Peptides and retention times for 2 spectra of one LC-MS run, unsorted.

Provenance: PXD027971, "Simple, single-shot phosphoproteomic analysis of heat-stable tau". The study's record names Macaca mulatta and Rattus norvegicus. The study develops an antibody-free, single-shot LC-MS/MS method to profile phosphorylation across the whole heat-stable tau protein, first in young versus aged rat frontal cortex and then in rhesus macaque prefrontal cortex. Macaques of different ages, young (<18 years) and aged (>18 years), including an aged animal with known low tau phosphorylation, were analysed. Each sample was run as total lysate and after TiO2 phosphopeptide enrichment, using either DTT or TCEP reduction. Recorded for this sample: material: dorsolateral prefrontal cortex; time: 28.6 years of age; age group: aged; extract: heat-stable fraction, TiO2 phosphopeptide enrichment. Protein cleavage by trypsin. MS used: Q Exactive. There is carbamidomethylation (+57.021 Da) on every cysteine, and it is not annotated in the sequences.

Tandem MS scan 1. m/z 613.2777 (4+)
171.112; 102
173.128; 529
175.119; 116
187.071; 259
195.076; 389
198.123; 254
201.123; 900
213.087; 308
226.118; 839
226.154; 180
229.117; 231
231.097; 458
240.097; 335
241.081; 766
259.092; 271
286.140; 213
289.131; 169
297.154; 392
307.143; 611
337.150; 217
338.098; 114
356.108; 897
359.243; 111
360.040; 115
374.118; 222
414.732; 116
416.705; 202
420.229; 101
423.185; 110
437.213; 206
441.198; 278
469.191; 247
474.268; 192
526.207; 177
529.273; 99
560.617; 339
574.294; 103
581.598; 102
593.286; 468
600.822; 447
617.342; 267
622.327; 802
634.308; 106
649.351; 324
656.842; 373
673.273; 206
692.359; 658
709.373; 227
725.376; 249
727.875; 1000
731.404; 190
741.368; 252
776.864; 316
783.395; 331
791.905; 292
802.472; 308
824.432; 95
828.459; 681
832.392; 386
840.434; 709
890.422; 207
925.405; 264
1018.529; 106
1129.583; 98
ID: EEDLGEPQAAS[+79.9663]PQHRPAHLCK
Probability: 99%
Fragment assignments:
727.88	y13-98^2
201.12	DL-28 internal
356.11	b3-18
226.12	PQ internal
622.33	y10^2
241.08	b2-18
840.43	y15-98^2
692.36	y12-98^2
307.14	y2
593.29	y15^3
231.10	a2
297.15	PQA internal
832.39	y14-17^2
656.84	y11-98^2
776.86	y13^2
791.91	y14-98^2
259.09	b2
187.07	GE internal
198.12	PQ-28 internal
725.38	y6
469.19	b4-18
229.12	DL internal
374.12	b3
286.14	DLG internal
673.27	b6
526.21	b5-18
289.13	y2-18
1018.53	y8
171.11	LG internal
420.23	y3
1129.58	y9-17
Recorded at 69.7 min

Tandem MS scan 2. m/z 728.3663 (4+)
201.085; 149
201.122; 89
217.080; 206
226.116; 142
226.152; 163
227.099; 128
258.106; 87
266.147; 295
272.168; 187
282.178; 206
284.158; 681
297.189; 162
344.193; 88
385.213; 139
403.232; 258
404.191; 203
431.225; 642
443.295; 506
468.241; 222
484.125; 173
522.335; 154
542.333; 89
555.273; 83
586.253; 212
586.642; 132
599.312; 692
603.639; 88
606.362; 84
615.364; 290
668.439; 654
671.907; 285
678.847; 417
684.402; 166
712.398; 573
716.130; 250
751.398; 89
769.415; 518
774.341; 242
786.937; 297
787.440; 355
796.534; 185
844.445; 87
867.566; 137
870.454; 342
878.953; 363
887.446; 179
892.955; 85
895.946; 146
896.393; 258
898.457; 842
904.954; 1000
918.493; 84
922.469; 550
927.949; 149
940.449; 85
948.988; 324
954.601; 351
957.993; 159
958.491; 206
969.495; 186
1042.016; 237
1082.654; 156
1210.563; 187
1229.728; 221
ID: SPVFPALGEASS[+79.9663]DDDLFQSAKPKPAKK
Probability: 90%
Fragment assignments:
898.46	b9
599.31	b6
284.16	b3
668.44	y6
431.23	b4
712.40	b7
922.47	y17-98^2
769.42	b8
443.30	y4
878.95	y16-98^2
787.44	y14^2 M+1
954.60	y9
786.94	y14^2
266.15	b3-18
615.36	y11^2
671.91	y12^2
403.23	a4
468.24	PALGE internal
1229.73	y11
958.49	y18-98^2 M+1
282.18	PAL internal
969.50	b10
796.53	y7
684.40	a7
226.15	KP internal
297.19	AKP internal
957.99	y18-98^2
1082.65	y10
522.34	PKPAK internal
927.95	y16^2
201.09	EA internal
867.57	y8
751.40	b8-18
344.19	PVF internal
844.45	y15^2
258.11	GEA internal
606.36	y11-18^2
Recorded at 150.1 min